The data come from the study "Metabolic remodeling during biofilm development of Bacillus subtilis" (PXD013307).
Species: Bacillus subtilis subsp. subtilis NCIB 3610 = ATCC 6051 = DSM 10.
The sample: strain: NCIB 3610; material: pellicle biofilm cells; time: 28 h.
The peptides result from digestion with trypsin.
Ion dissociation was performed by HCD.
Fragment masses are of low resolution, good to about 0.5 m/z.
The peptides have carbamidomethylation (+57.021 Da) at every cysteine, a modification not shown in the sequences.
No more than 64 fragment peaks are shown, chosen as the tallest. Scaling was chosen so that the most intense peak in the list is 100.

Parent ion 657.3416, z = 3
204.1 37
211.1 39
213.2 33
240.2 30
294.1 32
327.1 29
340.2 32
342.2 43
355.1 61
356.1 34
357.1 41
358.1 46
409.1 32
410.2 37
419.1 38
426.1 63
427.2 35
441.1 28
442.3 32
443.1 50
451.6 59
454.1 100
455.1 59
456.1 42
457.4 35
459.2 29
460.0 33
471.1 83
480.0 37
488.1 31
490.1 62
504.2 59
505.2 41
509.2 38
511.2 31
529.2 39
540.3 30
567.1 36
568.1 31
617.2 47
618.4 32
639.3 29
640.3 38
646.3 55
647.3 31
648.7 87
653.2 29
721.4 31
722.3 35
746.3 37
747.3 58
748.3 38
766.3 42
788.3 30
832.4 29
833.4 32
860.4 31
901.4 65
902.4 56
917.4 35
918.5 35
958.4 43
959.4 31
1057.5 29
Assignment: DPETPIIM[Oxidation]VGPGTGVAPFR, 0.99
Modifications: oxidation on M8; Chemical formula: C88H140N22O27S; Theoretical neutral mass: 1968.9979 Da; Precursor error: +2.6 ppm; Intensity explained: 25%; Precursor neutral mass: 1969.003 Da
Fragment annotation: 327.1 = b6²⁺ | 419.1 = y3 | 443.1 = b4 | 480.0 = y10²⁺ | 490.1 = y4 | 529.2 = y11²⁺ | 540.3 = b5 | 646.3 = y6 | 647.3 = y6 13C | 653.2 = b6 | 747.3 = y7 | 766.3 = b7 | 901.4 = y9 | 958.4 = y10 | 959.4 = y10 13C | 1057.5 = y11